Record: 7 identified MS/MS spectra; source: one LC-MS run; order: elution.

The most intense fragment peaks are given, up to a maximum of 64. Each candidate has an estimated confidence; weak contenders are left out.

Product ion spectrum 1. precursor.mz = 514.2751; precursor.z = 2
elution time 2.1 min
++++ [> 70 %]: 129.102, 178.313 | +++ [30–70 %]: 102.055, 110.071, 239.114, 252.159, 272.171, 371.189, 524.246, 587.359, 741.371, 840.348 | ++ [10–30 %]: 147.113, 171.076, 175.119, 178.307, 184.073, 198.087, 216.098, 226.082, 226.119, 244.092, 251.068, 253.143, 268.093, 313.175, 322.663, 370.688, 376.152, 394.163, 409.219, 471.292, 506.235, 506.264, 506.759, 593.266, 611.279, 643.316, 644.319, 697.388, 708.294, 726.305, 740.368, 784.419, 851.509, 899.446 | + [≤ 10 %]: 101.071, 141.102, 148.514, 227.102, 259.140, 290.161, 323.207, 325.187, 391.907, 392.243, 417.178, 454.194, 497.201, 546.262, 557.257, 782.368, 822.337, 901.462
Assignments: 147.11 y1 +K; 471.29 y4 +PQV; 697.39 y6 +PE; 784.42 y7 +S; 899.45 y8 +D; 557.26 b5; 782.37 b7 +PQ; 129.10 y1-H2O; 226.12 b2-H2O; 227.10 b2-NH3; 101.07 imm. Q; 102.06 imm. E
Sequences that fit:
- KDSPEPQVK [good]
Calculated monoisotopic mass: 1026.5346 Da | Explained intensity: 21% | Order taken from the database: P4-E5, P6-Q7

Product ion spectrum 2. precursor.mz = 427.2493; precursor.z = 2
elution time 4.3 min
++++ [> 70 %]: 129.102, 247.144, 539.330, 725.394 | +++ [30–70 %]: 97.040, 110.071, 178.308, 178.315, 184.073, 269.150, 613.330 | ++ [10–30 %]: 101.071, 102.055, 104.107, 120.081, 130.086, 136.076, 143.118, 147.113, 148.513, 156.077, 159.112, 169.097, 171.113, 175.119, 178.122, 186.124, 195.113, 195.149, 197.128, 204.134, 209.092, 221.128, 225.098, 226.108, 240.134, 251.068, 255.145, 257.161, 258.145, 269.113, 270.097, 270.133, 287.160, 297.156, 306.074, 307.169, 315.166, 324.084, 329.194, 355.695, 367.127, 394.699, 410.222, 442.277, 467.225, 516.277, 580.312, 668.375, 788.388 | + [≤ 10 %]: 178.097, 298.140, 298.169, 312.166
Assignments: 175.12 y1 +R; 329.19 y3 +GP; 442.28 y4 +L; 539.33 y5 +P; 668.38 y6 +E; 725.39 y7 +G; 186.12 b2 +KG; 315.17 b3 +E; 255.15 y2-NH3; 312.17 y3-NH3; 169.10 b2-NH3; 297.16 b3-H2O; 298.14 b3-NH3; 102.06 imm. E
Sequences that fit:
- KGEPLGPR [firm]
Calculated monoisotopic mass: 852.4818 Da | Explained intensity: 24% | Order taken from the database: G6-P7

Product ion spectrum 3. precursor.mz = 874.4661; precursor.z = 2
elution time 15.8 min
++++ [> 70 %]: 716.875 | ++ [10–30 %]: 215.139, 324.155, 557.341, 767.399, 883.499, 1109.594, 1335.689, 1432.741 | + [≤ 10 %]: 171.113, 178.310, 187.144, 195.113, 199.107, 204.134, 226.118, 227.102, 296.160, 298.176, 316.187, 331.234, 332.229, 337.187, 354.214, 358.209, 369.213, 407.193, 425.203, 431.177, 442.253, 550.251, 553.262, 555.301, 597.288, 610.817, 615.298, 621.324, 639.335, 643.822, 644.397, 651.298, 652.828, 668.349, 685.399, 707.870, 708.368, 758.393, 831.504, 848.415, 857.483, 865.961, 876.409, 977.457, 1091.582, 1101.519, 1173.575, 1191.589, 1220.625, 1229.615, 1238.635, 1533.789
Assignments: 204.13 y2 +GK; 332.23 y3 +K; 557.34 y5 +PQ; 685.40 y7 +GA; 883.50 y9 +PT; 442.25 y9^2; 1109.59 y11 +PE; 555.30 y11^2; 1238.64 y12 +E; 1335.69 y13 +P; 668.35 y13^2; 1432.74 y14 +P; 716.88 y14^2; 1533.79 y15 +T; 767.40 y15^2; 215.14 b2 +TI; 316.19 b3 +T; 639.34 b6 +PPE; 1191.59 b12; 1091.58 y11-H2O; 1220.63 y12-H2O; 610.82 y12-H2O^2; 707.87 y14-H2O^2; 708.37 y14-NH3^2; 758.39 y15-H2O^2; 298.18 b3-H2O; 621.32 b6-H2O; 1173.58 b12-H2O; 187.14 a2; 171.11 int TP-CO; 195.11 int PP; 199.11 int TP; 226.12 int PQ; 227.10 int PE; 296.16 int TPP; 324.16 int PPE; 354.21 int PQK; 425.20 int TPPE; 550.25 int PPEPE; 553.26 int PEPTGA; 651.30 int PEPEPT
Sequences that fit:
- TITPPEPEPTGAPQKGK [firm]
Calculated monoisotopic mass: 1746.9152 Da | Explained intensity: 87% | Order taken from the database: T1-I2, P7-E8, P9-T10, G11-A12, P13-Q14, G16-K17

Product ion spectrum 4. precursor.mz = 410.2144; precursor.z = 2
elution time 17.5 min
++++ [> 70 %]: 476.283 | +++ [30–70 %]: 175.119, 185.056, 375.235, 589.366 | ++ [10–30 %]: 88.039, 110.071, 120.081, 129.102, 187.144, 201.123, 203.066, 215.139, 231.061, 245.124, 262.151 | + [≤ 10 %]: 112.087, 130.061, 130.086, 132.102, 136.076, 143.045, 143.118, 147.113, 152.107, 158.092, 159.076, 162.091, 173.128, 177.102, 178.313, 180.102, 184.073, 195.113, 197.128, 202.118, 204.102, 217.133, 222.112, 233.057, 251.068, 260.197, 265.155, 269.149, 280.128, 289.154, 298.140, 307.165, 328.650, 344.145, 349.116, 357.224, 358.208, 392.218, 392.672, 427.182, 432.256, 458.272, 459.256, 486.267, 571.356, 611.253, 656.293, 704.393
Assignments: 175.12 y1 +R; 262.15 y2 +S; 375.24 y3 +L; 476.28 y4 +T; 589.37 y5 +L; 704.39 y6 +D; 231.06 b2 +DD; 344.15 b3 +L; 158.09 y1-NH3; 245.12 y2-NH3; 357.22 y3-H2O; 358.21 y3-NH3; 458.27 y4-H2O; 459.26 y4-NH3; 571.36 y5-H2O; 427.18 b4-H2O; 88.04 a1; 203.07 a2; 173.13 int LS-CO; 187.14 int LT-CO; 197.13 int LT-H2O; 201.12 int LS; 215.14 int LT; 112.09 imm. R-NH3
Sequences that fit:
- DDLTLSR [firm]
Calculated monoisotopic mass: 818.4134 Da | Explained intensity: 62% | Order taken from the database: none

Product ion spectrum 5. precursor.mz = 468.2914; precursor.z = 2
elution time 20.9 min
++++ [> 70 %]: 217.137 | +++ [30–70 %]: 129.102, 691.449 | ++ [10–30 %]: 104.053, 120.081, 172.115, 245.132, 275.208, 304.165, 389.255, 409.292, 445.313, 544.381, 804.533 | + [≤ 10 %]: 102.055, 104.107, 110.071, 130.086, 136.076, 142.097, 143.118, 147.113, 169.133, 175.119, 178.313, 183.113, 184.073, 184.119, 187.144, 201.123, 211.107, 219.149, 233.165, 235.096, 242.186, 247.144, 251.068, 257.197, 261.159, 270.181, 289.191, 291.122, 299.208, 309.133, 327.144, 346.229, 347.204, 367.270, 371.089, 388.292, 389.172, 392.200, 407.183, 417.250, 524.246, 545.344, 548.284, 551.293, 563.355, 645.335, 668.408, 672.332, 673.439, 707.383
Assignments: 147.11 y1 +K; 275.21 y2 +K; 388.29 y3 +I; 445.31 y4 +G; 544.38 y5 +V; 691.45 y6 +F; 346.23 y6^2; 804.53 y7 +I; 245.13 b2 +MI; 392.20 b3 +F; 548.28 b5 +VG; 129.10 y1-H2O; 130.09 y1-NH3; 257.20 y2-H2O; 217.14 a2; 219.15 int FV-CO; 233.17 int IF-CO; 242.19 int IK; 247.14 int FV; 261.16 int IF; 270.18 int VGI; 299.21 int GIK; 304.17 int FVG; 417.25 int IFVG; 104.05 imm. M; 120.08 imm. F
Sequences that fit:
- MIFVGIKK [firm]
Calculated monoisotopic mass: 934.5674 Da | Explained intensity: 71% | Order taken from the database: none

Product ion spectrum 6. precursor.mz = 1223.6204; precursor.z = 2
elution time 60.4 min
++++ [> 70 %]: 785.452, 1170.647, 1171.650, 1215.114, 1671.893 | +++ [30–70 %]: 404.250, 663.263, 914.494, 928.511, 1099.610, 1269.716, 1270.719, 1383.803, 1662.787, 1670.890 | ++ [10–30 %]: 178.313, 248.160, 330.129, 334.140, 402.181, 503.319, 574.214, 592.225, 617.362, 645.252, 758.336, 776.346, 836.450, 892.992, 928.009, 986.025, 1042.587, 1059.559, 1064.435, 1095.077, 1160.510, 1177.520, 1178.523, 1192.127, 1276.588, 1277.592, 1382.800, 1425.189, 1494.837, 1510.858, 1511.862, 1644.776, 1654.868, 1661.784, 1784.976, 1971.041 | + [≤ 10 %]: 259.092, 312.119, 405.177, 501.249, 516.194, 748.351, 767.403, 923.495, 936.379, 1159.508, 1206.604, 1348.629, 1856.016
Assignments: 248.16 y2 +TK; 404.25 y4 +GV; 503.32 y5 +V; 617.36 y6 +N; 785.45 y8 +PA; 914.49 y9 +E; 1042.59 y10 +K; 1099.61 y11 +G; 1170.65 y12 +A; 1269.72 y13 +V; 1382.80 y14 +L; 1510.86 y15 +Q; 1670.89 y16 +C[Carbamidomethyl]; 928.01 y18^2 +AI; 259.09 b2 +EE; 330.13 b3 +A; 592.23 b5 +FD; 663.26 b6 +A; 776.35 b7 +I; 936.38 b8 +C[Carbamidomethyl]; 1064.44 b9 +Q; 1177.52 b10 +L; 1276.59 b11 +V; 1661.78 b15; 312.12 b3-H2O; 574.21 b5-H2O; 645.25 b6-H2O; 758.34 b7-H2O; 1159.51 b10-H2O; 748.35 a7; 1215.11 prec-NH3^2; 334.14 int AFD; 402.18 int IC[Carbamidomethyl]Q; 405.18 int AFDA; 501.25 int C[Carbamidomethyl]QLV; 1171.65 y12 13C; 1178.52 b10 13C; 1270.72 y13 13C; 1277.59 b11 13C; 1383.80 y14 13C
Sequences that fit:
- EEAFDAIC[Carbamidomethyl]QLVAGKEPANVGVTK [firm]
Calculated monoisotopic mass: 2445.2210 Da | Explained intensity: 72% | Order taken from the database: F4-D5, P16-A17, G20-V21, T22-K23

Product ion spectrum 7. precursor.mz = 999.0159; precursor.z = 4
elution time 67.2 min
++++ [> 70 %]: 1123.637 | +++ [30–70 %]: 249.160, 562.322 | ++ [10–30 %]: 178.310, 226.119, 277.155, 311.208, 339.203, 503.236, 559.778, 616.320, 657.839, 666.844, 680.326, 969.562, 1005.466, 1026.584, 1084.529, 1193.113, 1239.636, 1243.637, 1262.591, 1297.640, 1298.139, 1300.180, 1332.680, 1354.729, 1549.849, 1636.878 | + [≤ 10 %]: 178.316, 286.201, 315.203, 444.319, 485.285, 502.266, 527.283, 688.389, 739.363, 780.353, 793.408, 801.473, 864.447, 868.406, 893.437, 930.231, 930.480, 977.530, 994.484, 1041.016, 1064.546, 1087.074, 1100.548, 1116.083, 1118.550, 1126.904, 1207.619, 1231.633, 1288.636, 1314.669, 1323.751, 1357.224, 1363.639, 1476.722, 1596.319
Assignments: 444.32 y4; 688.39 y6 +ED; 801.47 y7 +L; 969.56 y9 +PA; 485.29 y9^2; 1026.58 y10 +G; 1123.64 y11 +P; 562.32 y11^2; 1323.75 y13 +SL; 1549.85 y15 +PE; 1636.88 y16 +S; 1087.07 y21^2; 1193.11 y23^2 +PD; 1243.64 y24^2 +T; 1300.18 y25^2 +L; 1126.90 y32^3; 1239.64 y36^3; 277.16 b2 +YL; 502.27 b5 +PGA; 249.16 a2; 226.12 int PGA; 339.20 int LPGA; 527.28 int PGAITS
Sequences that fit:
- YLPGAITSPDEHILTPDSSFSKSPESLPGPALEDIAIK [good]
Calculated monoisotopic mass: 3992.0306 Da | Explained intensity: 51% | Order taken from the database: Y1-L2, P3-A5, T7-I13, P16-D17, S18-K22, P24-E25, S26-L27, P30-A31, E33-D34, I35-K38

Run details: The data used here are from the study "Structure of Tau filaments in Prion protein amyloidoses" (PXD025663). Biological source: Homo sapiens. Sarkosyl-insoluble Tau from frontal cortex grey matter; urea denaturation, TCEP/chloroacetamide, trypsin/Lys-C digestion, Sep-Pak cleanup; 90 min nanoLC on 25 cm EasySpray C18, Orbitrap Fusion Lumos DDA with CID or EThcD/HCD decision tree. Recorded for this sample: material: frontal cortex; clinical group: Alzheimer disease; extract: sarkosyl-insoluble Tau fraction. Digestion: trypsin. For these measurements the instrument was Orbitrap Fusion Lumos and fragmentation was done by HCD.